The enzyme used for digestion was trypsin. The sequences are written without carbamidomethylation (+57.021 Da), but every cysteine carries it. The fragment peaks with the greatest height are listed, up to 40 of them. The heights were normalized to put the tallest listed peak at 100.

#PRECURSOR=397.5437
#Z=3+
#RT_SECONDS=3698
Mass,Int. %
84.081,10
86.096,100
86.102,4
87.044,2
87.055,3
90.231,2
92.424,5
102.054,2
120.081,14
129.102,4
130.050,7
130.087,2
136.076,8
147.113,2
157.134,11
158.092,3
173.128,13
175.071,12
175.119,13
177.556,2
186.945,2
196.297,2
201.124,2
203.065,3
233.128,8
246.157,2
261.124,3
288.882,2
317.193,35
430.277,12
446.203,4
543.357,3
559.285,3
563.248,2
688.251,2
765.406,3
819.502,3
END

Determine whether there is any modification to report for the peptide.
No.

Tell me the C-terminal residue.
Arginine [R].

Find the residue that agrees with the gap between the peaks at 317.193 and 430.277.
Subtraction gives 113.084, which matches the residue mass of leucine or isoleucine (L/I) (113.084).

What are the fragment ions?
- y1 +R, 175.12
- y2 +A, 246.16
- y3 +A, 317.19
- y4 +I, 430.28
- y5 +L, 543.36
- b2 +DS, 203.07
- y1-NH3, 158.09
- a2, 175.07
- internal PY-CO, 233.13
- internal PY, 261.12
- internal PYAN, 446.20
- internal PYANL, 559.29
- imm(L/I), 86.10
- imm(N), 87.06
- imm(Y), 136.08

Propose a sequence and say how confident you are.
#1 DSPYANLIAAR 99%